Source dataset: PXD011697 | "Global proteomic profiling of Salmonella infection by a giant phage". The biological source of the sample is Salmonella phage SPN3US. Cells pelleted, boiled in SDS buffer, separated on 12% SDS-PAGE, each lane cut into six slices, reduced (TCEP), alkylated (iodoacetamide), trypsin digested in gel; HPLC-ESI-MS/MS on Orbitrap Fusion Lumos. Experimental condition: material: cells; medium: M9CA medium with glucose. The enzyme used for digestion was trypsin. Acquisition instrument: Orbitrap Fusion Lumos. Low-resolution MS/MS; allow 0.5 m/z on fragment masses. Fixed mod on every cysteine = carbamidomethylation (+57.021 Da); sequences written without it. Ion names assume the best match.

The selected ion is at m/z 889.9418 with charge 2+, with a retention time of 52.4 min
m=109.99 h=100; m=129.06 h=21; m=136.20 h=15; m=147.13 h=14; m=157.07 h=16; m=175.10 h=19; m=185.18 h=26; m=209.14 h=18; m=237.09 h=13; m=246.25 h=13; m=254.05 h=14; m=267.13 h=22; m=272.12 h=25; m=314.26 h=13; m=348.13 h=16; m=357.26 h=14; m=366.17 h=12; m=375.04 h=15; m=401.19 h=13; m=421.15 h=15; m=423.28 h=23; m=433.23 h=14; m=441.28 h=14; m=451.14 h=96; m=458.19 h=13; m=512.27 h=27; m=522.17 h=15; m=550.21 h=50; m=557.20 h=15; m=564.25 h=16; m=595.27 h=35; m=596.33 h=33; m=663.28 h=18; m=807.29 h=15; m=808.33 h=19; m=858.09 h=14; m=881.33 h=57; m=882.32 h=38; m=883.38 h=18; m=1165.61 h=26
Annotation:
* 109.99 = immonium H
* 129.06 = y1-H2O
* 147.13 = y1
* 157.07 = a2
* 185.18 = b2
* 246.25 = y2
* 357.26 = y3-H2O
* 375.04 = y3
* 433.23 = b4-H2O
* 451.14 = b4
* 512.27 = y4
* 522.17 = a5
* 550.21 = b5
* 663.28 = b6
Assignment: [Delta:H(2)C(2)]-SAEHVLTM[Oxidation]LNEHEVK, 0.90
Modified residues: an acetaldehyde adduct on the N-terminus and oxidation on M8
Theoretical neutral mass: 1777.8669 Da
Error: +1.2 ppm
Bonds covered: 8 of 14
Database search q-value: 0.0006
Stretches of unproven order: S1-A2, E3-H4, T7-E11